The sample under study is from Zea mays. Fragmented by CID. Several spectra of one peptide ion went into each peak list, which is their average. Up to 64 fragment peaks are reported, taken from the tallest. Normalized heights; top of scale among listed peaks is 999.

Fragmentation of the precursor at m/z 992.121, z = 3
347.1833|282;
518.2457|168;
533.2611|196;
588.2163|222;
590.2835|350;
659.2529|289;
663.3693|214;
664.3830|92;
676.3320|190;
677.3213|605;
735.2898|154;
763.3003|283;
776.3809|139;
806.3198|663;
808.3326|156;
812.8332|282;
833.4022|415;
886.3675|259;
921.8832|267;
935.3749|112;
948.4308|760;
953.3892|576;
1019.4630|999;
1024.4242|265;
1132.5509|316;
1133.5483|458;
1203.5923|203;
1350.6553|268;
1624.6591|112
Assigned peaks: y3 (347.1833), y4 (533.2611), b7 (588.2163), y5 (590.2835), b8 (659.2529), y6 (677.3213), y7 (776.3809), b9 (806.3198), y8 (833.4022), b10-H2O (935.3749), y9 (948.4308), b10 (953.3892), y10 (1019.4630), b11 (1024.4242), y11 (1132.5509), y12 (1203.5923), y13 (1350.6553), b18 (1624.6591)
Candidate sequences: {"AASGGEDAFFANSDAGGVFAIADGVSGWAEK": "99%"}
PTMs: none | Formula: C131H188N34O46 | Calculated mass: 2973.3417 Da | Explained intensity: 73% | Cleavages seen: 16 of 30